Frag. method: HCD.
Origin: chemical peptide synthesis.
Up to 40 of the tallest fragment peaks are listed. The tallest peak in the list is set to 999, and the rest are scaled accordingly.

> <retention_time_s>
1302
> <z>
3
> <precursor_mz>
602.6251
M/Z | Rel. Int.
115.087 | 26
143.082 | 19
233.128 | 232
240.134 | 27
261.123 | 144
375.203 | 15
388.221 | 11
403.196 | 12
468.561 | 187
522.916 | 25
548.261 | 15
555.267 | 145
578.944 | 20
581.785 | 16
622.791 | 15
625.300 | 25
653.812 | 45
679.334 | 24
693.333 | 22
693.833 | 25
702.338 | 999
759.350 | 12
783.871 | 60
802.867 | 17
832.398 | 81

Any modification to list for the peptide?
Yes. Modification entry: carbamidomethylation on C15.

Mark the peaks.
{"115.087": "a2", "143.082": "b2", "233.128": "int(PY-28)", "240.134": "b3", "261.123": "int(PY)", "375.203": "a4", "388.221": "y7^2", "403.196": "b4", "522.916": "y16^3", "548.261": "y5", "555.267": "y17^3", "578.944": "y18^3", "581.785": "y12^2", "625.300": "y13^2", "653.812": "y14^2", "693.333": "y15-18^2", "693.833": "y15-18^2 iso1", "702.338": "y15^2", "759.350": "b16^2", "783.871": "y16^2", "832.398": "y17^2"}

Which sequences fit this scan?
AAPYPGSGGGSEVKC[+57.0215]VGGR
Probability correct: 0.99